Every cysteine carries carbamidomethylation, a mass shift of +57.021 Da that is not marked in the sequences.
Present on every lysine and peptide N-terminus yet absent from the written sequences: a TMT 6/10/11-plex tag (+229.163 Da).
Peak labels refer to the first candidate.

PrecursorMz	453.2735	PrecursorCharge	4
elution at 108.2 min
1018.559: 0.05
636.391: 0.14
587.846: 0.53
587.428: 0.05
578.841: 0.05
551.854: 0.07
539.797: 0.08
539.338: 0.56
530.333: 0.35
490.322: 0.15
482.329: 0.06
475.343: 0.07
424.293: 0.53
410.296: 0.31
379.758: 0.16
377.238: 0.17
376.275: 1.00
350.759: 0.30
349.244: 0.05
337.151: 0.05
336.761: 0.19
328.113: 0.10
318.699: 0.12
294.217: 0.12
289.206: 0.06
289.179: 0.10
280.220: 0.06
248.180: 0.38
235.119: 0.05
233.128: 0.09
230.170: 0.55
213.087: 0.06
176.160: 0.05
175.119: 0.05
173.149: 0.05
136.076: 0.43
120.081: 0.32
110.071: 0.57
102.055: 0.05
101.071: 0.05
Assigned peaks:
* 376.28 = y1
* 539.34 = y2
* 636.39 = y3
* 318.70 = y3^2
* 587.43 = b1
* 294.22 = b1^2
* 350.76 = b2^2
* 424.29 = b3^2
* 530.33 = b5^2
* 587.85 = b6^2
* 578.84 = b6-H2O^2
* 213.09 = internal PD
* 328.11 = internal PDD
* 120.08 = immonium F
* 136.08 = immonium Y
* 230.17 = cleaved tag
Rank 1: KLFPDDPYK
Est. probability: 99%
PTMs: only the fixed ones | Elemental formula: C78[13C]12H139N14[15N]3O21 | Calculated monoisotopic mass: 1809.0645 Da | Error: +0.2 ppm | Intensity explained: 64% | Bonds covered: 7 of 8 | Protein match: Glutathione S-transferase omega-1 (Gsto1, O09131) | Position in protein: 101-109 | Species: Mus musculus | Measured neutral mass: 1809.065 Da | Stretches of unproven order: P4-D5

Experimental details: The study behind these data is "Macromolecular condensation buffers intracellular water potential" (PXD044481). Sample: Mus musculus. Sample details: material: primary lung fibroblasts; tmt channels: control, hypoosmotic, hyperosmotic, low temperature, high temperature (duplicates) mixed in one run. enzyme=trypsin. Note that the data were acquired on Q Exactive with HCD fragmentation.